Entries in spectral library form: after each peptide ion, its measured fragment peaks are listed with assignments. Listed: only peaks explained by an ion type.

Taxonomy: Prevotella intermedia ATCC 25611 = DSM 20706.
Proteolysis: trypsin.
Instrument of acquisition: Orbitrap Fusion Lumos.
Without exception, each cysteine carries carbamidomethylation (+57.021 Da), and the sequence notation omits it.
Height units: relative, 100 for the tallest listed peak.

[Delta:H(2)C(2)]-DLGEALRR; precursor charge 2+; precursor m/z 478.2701
86.0961 [34] "L/I immonium";
112.0867 [5] "R-NH3 immonium";
143.1178 [20] "LG-CO internal";
171.1126 [13] "LG internal";
175.1188 [20] "y1";
187.0710 [6] "GE internal";
201.0865 [4] "EA internal";
227.1390 [33] "a2";
255.1338 [6] "b2";
258.1741 [6] "y4^2+";
312.1557 [6] "b3";
351.2058 [4] "y6^2+";
407.7487 [100] "y7^2+";
498.3144 [4] "y4-NH3";
684.3792 [21] "y6-NH3";
701.4059 [9] "y6";
781.4170 [6] "b7"
Certainty: probable

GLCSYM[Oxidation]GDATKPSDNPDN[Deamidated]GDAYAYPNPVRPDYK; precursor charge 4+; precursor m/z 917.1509
129.1021 [16] "y1-H2O";
133.0429 [30] "C(cam) immonium";
136.0756 [47] "Y immonium";
143.1178 [21] "a2";
147.1127 [5] "y1";
171.1128 [9] "b2";
212.1031 [11] "NP internal";
230.1502 [4] "TK internal";
248.0702 [5] "CS internal";
309.1561 [5] "PNP internal";
310.1767 [29] "y2";
331.1442 [11] "b3";
393.1235 [5] "CSY-H2O internal";
411.1340 [5] "CSY internal";
414.1629 [8] "PSDN internal";
500.1635 [10] "PDN[Deamidated]GD internal";
522.2568 [9] "y4";
543.2919 [20] "y9^2+";
565.3121 [5] "PVRPD internal";
624.8239 [6] "y10^2+";
626.2424 [7] "PSDNPD internal";
678.3588 [6] "y5";
863.4167 [5] "y15^2+";
874.4795 [38] "y7";
920.9285 [5] "y16^2+";
988.5231 [12] "y8";
1026.9702 [8] "y18^2+";
1068.5540 [6] "y9-NH3";
1085.5757 [100] "y9";
1233.5468 [6] "y22^2+";
1248.6394 [18] "y10";
1319.6737 [15] "y11";
1482.7378 [5] "y12"
Certainty: confident